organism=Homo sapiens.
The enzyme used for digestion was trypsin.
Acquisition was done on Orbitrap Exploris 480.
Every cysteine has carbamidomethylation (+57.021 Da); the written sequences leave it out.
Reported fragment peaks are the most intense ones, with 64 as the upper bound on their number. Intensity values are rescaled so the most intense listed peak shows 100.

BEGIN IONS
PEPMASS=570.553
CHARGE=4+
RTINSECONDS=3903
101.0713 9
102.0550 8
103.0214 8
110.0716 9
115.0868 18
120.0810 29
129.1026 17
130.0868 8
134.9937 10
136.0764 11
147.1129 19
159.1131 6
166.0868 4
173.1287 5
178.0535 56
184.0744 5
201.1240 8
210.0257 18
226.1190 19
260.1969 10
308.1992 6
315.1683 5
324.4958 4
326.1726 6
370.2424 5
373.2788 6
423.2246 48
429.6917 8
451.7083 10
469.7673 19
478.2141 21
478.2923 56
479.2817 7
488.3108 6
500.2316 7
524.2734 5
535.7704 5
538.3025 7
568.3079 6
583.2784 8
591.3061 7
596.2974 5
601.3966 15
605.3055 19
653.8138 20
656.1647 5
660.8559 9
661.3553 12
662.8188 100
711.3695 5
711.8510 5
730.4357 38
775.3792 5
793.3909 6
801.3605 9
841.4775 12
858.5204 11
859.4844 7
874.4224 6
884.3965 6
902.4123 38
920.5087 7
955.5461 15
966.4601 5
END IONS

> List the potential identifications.
- RGDSFTHTPPLDPQELDILK (very strong, 99%)

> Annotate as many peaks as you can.
- 101.0713: imm. Q
- 102.0550: imm. E
- 110.0716: imm. H
- 120.0810: imm. F
- 129.1026: y(1)-H2O
- 130.0868: y(1)-NH3
- 147.1129: y(1)
- 226.1190: int. PQ
- 260.1969: y(2)
- 308.1992: int. PPL
- 326.1726: int. PLD
- 373.2788: y(3)
- 423.2246: int. PPLD
- 451.7083: b(8)++
- 469.7673: y(8)-NH3++
- 488.3108: y(4)
- 500.2316: b(9)++
- 596.2974: b(11)-H2O++
- 601.3966: y(5)
- 605.3055: b(11)++
- 653.8138: b(12)-H2O++
- 662.8188: b(12)++
- 730.4357: y(6)
- 775.3792: b(14)++
- 801.3605: b(7)
- 841.4775: y(7)-NH3
- 874.4224: a(8)
- 884.3965: b(8)-H2O
- 902.4123: b(8)
- 955.5461: y(8)

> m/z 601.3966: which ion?
That's y(5) at m/z 601.3966, in other words the last 5 residues (LDILK), charge 1+.